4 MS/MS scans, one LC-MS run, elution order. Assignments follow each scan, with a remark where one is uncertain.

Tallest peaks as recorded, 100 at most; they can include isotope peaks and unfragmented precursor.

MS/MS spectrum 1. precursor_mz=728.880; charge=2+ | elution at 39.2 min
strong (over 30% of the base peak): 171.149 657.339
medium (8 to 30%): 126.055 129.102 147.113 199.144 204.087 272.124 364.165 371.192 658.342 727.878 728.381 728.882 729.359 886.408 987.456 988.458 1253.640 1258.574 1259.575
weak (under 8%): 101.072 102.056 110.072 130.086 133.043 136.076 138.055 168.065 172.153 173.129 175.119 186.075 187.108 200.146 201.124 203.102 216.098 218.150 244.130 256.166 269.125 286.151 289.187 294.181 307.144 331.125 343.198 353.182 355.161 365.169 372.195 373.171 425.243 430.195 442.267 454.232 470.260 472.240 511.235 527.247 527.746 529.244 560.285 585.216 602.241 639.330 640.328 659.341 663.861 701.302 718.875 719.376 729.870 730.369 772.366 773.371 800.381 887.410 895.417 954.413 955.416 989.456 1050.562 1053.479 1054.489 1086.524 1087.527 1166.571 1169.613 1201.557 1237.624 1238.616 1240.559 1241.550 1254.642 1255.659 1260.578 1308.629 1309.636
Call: ERPPSEEEVLAAK as its M+2 isotope
Certainty: 75%
Fragment assignments:
ion	m/z
a(1)	102.056
y(1)-H2O	129.102
y(1)-NH3	130.086
y(1)	147.113
y(2)-NH3	201.124
y(2)	218.150
b(2)-NH3	269.125
b(2)	286.151
y(3)	289.187
b(9)++	527.247
b(9)++ iso1	527.746
prec-H2O++	718.875
prec-H2O++ iso1	719.376
prec++	727.878
prec++ iso1	728.381
prec++ iso2	728.882
b(8)	954.413
b(8) iso1	955.416
b(9)	1053.479
b(9) iso1	1054.489
b(10)	1166.571
y(11)	1169.613

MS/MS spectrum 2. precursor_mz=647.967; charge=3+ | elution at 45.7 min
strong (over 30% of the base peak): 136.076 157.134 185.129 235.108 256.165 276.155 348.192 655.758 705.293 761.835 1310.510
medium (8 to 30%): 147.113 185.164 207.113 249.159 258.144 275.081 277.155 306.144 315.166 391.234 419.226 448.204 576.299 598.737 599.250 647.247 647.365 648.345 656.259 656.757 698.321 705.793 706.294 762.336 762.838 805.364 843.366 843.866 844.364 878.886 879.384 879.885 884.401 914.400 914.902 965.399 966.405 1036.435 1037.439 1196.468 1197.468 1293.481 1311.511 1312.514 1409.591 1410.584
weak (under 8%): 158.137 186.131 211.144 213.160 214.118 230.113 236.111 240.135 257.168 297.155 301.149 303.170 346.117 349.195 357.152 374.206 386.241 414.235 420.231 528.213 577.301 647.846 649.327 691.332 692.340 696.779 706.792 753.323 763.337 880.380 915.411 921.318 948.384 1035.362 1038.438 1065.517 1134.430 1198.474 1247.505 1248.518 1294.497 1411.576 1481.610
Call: LAAYLVNC[+57.0215]AC[+57.0215]NDKGDEK as its M+1 isotope
Certainty: 99%
Modifications: carbamidomethylation on C8 and carbamidomethylation on C10; Elemental formula: C80H129N23O29S2
Fragment assignments:
ion	m/z
immonium Y	136.076
y(1)	147.113
a(2)	157.134
a(2) iso1	158.137
b(2)	185.129
int LV-CO	185.164
b(2) iso1	186.131
int AY-CO	207.113
int LV	213.160
int VN	214.118
int AY	235.108
int AY iso1	236.111
int YL-CO	249.159
b(3)	256.165
b(3) iso1	257.168
y(2)-H2O	258.144
int NC[+57.0215]	275.081
y(2)	276.155
int YL	277.155
int DKG	301.149
int AAY	306.144
int NC[+57.0215]A	346.117
int AYL	348.192
int AYL iso1	349.195
a(4)	391.234
b(4)	419.226
b(4) iso1	420.231
y(4)	448.204
y(5)	576.299
y(5) iso1	577.301
y(10)++	598.737
y(11)++	655.758
y(11)++ iso1	656.259
y(11)++ iso2	656.757
y(6)	691.332
y(6) iso1	692.340
y(12)-NH3++	696.779
y(12)++	705.293
y(12)++ iso1	705.793
y(12)++ iso2	706.294
y(12)++ iso3	706.792
y(13)-NH3++	753.323
y(13)++	761.835
y(13)++ iso1	762.336
y(13)++ iso2	762.838
y(13)++ iso3	763.337
y(7)	805.364
y(14)++	843.366
y(14)++ iso1	843.866
y(14)++ iso2	844.364
y(15)++	878.886
y(15)++ iso1	879.384
y(15)++ iso2	879.885
y(15)++ iso3	880.380
y(16)++	914.400
y(16)++ iso1	914.902
y(16)++ iso2	915.411
y(8)	965.399
y(8) iso1	966.405
y(9)	1036.435
y(9) iso1	1037.439
y(9) iso2	1038.438
y(10)	1196.468
y(10) iso1	1197.468
y(10) iso2	1198.474
y(11)-NH3	1293.481
y(11)	1310.510
y(11) iso1	1311.511
y(11) iso2	1312.514

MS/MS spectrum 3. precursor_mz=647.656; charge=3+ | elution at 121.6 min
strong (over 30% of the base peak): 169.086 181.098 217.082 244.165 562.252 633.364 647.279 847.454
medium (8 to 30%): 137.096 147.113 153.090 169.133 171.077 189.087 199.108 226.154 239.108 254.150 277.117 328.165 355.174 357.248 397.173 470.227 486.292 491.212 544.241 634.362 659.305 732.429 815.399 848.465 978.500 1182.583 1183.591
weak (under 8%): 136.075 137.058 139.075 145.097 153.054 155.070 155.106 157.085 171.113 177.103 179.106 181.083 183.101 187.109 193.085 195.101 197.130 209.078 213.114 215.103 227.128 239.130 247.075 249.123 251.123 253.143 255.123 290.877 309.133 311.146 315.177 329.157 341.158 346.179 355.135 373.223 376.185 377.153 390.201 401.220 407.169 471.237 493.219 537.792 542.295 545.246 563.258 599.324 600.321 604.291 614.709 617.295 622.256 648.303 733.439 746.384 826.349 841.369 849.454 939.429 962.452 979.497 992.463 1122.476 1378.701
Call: TDPTFPVGFMDVFEIPK as its M+1 isotope
Certainty: 99%
Modifications: none; Elemental formula: C92H134N18O26S; Protein's organism: Giardia intestinalis
Fragment assignments:
ion	m/z
y(1)	147.113
int PV-CO	169.133
int PT-CO	171.113
int PT-H2O	181.098
int DV-CO	187.109
a(2)	189.087
int PV	197.130
int PT	199.108
int DV	215.103
b(2)	217.082
y(2)-H2O	226.154
y(2)	244.165
int MD	247.075
int TF	249.123
int PVG	254.150
int FE	277.117
int PTF-H2O	328.165
int PTF	346.179
y(3)	357.248
int VFE	376.185
int FEI	390.201
b(4)-H2O	397.173
int FPVG	401.220
y(4)	486.292
int DVFE	491.212
int PTFPV	542.295
b(5)-H2O	544.241
b(5)-H2O iso1	545.246
b(5)	562.252
b(5) iso1	563.258
y(5)	633.364
y(5) iso1	634.362
b(6)	659.305
y(6)	732.429
y(6) iso1	733.439
b(8)	815.399
y(7)	847.454
y(7) iso1	848.465
b(9)	962.452
y(8)	978.500
y(8) iso1	979.497
y(10)	1182.583
y(10) iso1	1183.591
y(12)	1378.701

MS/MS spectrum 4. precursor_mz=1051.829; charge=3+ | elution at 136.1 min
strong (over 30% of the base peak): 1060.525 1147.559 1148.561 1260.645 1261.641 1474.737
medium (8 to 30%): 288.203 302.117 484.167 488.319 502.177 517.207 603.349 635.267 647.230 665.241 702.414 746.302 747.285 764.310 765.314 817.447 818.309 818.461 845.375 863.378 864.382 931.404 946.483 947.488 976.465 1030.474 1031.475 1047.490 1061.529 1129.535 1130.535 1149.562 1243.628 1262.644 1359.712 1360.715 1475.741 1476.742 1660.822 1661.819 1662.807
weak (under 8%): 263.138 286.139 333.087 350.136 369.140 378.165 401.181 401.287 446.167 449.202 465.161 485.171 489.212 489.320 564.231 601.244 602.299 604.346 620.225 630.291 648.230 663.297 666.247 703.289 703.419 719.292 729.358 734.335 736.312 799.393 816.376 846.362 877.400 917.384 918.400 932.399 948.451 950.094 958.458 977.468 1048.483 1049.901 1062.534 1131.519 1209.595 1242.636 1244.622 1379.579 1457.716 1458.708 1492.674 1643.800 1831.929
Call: EADADYVVLAC[+57.0215]DGLWDVLSNEDVDSLIR as its M+1 isotope
Certainty: 99%
Modifications: carbamidomethylation on C11; Elemental formula: C136H210N34O50S; Protein's organism: Giardia intestinalis
Fragment assignments:
ion	m/z
int YV	263.138
int DGL	286.139
y(2)	288.203
int C[+57.0215]DG	333.087
int ADY	350.136
b(4)-H2O	369.140
int DYV	378.165
int WDV	401.181
y(3)	401.287
int C[+57.0215]DGL	446.167
int ADYV	449.202
int DADY	465.161
b(5)-H2O	484.167
b(5)-H2O iso1	485.171
y(4)	488.319
y(4) iso1	489.320
b(5)	502.177
y(5)	603.349
b(6)-H2O	647.230
b(6)-H2O iso1	648.230
b(6)	665.241
b(6) iso1	666.247
y(6)	702.414
y(6) iso1	703.419
y(13)-NH3++	729.358
a(7)	736.312
b(7)-H2O	746.302
b(7)	764.310
b(7) iso1	765.314
y(7)	817.447
b(8)-H2O	845.375
b(8)	863.378
b(8) iso1	864.382
y(8)	946.483
y(8) iso1	947.488
b(9)-H2O	958.458
b(9)	976.465
b(9) iso1	977.468
b(10)	1047.490
y(9)	1060.525
y(9) iso1	1061.529
y(9) iso2	1062.534
y(10)-NH3	1130.535
y(10)	1147.559
y(10) iso1	1148.561
y(10) iso2	1149.562
y(11)-H2O	1242.636
y(11)	1260.645
y(11) iso1	1261.641
y(11) iso2	1262.644
y(12)	1359.712
y(12) iso1	1360.715
b(13)	1379.579
y(13)-NH3	1457.716
y(13)-NH3 iso1	1458.708
y(13)	1474.737
y(13) iso1	1475.741
y(13) iso2	1476.742
b(14)	1492.674
y(14)-NH3	1643.800
y(14)	1660.822
y(14) iso1	1661.819

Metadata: The sample originates from Giardia lamblia ATCC 50803. Experimental condition: material: trophozoite cells; medium: TYI-S-33; strain: WB-C6; genotype: parental, metronidazole sensitive. Proteolysis was carried out with trypsin. The instrument in this experiment was Q Exactive Plus; ions were fragmented by HCD.